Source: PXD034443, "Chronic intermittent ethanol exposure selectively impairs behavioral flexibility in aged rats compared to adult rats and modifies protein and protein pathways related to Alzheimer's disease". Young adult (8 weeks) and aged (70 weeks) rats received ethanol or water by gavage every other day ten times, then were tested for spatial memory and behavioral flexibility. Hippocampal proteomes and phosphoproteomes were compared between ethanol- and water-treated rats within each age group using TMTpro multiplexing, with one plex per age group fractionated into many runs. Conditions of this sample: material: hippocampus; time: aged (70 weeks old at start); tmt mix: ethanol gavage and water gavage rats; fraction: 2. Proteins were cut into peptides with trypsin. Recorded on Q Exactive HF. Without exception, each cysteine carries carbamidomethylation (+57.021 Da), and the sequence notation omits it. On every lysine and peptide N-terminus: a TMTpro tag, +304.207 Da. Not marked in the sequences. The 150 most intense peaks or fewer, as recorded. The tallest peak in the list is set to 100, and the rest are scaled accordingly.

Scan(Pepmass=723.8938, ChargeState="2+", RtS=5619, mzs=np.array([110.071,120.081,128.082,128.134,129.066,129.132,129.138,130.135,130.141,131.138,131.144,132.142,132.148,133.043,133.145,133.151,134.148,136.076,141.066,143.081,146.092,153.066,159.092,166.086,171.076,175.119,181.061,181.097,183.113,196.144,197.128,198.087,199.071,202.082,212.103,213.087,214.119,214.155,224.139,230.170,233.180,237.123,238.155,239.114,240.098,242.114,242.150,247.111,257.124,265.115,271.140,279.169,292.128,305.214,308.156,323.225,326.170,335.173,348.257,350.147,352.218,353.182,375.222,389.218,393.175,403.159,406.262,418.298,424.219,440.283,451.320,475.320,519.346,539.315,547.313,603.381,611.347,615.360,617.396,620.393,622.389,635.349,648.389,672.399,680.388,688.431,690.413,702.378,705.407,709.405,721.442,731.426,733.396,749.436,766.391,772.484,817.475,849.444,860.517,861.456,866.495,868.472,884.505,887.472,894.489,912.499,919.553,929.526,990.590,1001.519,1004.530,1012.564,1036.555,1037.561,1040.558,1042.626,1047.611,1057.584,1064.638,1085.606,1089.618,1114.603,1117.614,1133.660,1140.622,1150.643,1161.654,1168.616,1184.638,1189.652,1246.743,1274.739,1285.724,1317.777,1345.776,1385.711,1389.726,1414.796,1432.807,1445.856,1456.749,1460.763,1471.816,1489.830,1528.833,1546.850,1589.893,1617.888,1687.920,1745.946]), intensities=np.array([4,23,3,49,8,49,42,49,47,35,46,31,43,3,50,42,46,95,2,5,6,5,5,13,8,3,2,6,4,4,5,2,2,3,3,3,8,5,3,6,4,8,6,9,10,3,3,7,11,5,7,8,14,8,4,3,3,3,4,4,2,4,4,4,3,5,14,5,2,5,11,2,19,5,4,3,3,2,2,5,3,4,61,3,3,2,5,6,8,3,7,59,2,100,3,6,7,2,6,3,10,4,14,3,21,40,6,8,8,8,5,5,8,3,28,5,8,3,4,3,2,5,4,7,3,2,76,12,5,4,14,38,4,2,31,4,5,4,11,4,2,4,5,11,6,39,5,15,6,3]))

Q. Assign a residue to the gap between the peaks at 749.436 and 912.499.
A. Observed difference: 163.063. Matching residue: tyrosine (Y). Residue mass: 163.063.

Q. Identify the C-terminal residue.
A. The residue is phenylalanine (F).

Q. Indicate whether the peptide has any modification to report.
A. None.

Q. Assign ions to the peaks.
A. 166.086 = y1 +F | 279.169 = y2 +L | 406.262 = b1 +T | 519.346 = b2 +L | 648.389 = b3 +E | 749.436 = b4 +T | 912.499 = b5 +Y | 1040.558 = b6 +Q | 1168.616 = b7 +Q | 389.218 = y3-H2O | 731.426 = b4-H2O | 894.489 = b5-H2O | 620.393 = a3 | 721.442 = a4 | 884.505 = a5 | 1012.564 = a6 | 1140.622 = a7 | 214.155 = internal QL-CO | 242.150 = internal QL | 257.124 = internal QQ | 292.128 = internal YQ | 393.175 = internal TYQ | 120.081 = imm F | 136.076 = imm Y | 305.214 = whole tag | 128.134 = reporter ion | 129.132 = reporter ion | 129.138 = reporter ion | 130.135 = reporter ion | 130.141 = reporter ion | 131.138 = reporter ion | 131.144 = reporter ion | 132.142 = reporter ion | 132.148 = reporter ion | 133.145 = reporter ion | 133.151 = reporter ion | 134.148 = reporter ion

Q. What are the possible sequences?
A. TLETYQQLF
Estimated probability: 99%

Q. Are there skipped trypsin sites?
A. Missed sites: 0.

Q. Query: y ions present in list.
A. y1 and y2.

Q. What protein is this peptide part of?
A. IQ motif containing GTPase activating protein 2 (Iqgap2, A0A8I6AM38), residues 881 to 889.

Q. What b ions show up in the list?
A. b1, b2, b3, b4, b5, b6 and b7.